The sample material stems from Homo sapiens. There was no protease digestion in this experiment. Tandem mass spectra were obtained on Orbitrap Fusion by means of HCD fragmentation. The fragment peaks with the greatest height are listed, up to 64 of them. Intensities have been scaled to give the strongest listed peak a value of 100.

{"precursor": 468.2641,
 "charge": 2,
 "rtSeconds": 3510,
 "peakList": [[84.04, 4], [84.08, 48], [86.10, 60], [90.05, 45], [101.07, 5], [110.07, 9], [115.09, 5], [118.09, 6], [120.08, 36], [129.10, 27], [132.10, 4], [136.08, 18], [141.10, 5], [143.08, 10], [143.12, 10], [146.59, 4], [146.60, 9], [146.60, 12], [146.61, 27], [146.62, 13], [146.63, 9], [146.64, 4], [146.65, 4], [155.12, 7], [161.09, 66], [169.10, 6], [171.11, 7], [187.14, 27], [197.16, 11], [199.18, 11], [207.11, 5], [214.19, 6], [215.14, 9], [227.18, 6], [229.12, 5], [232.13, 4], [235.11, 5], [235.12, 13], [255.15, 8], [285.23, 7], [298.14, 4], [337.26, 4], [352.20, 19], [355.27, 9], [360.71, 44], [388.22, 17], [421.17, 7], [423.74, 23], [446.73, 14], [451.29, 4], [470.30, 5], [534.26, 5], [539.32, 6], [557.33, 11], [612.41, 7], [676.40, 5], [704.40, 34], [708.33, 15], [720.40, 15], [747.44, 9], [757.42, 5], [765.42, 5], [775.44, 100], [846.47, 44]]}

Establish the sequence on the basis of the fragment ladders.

Given a precursor m/z of 468.2641 and a charge of 2+, the neutral mass equals 934.514 Da.

In the y series, reading runs from the C-terminus and begins at water plus a proton (19.018):
y1 90.05: +71.03 = A
y2 161.09: +71.04 = A
y3 232.13: +71.04 = A
Last y ion to whole peptide (MH+): 703.39 = a gap (residues unknown)

Series: b; read from: N-terminus; start: a proton (1.007):
b? 355.27: +354.26 = a gap (residues unknown)
b? 470.30: +115.03 = D
b? 557.33: +87.03 = S
b? 704.40: +147.07 = F
b? 775.44: +71.04 = A
b? 846.47: +71.03 = A
Between the last b ion and the whole peptide (MH+ - H2O): 71.04 = A

These singly charged ions give only part of the sequence: <gap 354.26>DSFAAA.

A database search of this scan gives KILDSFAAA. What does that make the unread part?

The gap of 354.26 is KIL, calculated 354.263.
Peptide mass: 934.512 Da (calculated).

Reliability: high, 99%
Annotated peaks: 90.05 -> y1, 161.09 -> y2, 232.13 -> y3, 355.27 -> b3, 470.30 -> b4, 557.33 -> b5, 704.40 -> b6, 775.44 -> b7, 388.22 -> b7 2+, 846.47 -> b8, 423.74 -> b8 2+, 143.08 -> y2-H2O, 337.26 -> b3-H2O, 539.32 -> b5-H2O, 757.42 -> b7-H2O, 214.19 -> a2, 676.40 -> a6, 747.44 -> a7, 199.18 -> int. IL-CO, 207.11 -> int. SF-CO, 227.18 -> int. IL, 229.12 -> int. LD, 235.11 -> int. SF, 421.17 -> int. DSFA, 84.08 -> immonium K-NH3, 86.10 -> immonium L/I, 120.08 -> immonium F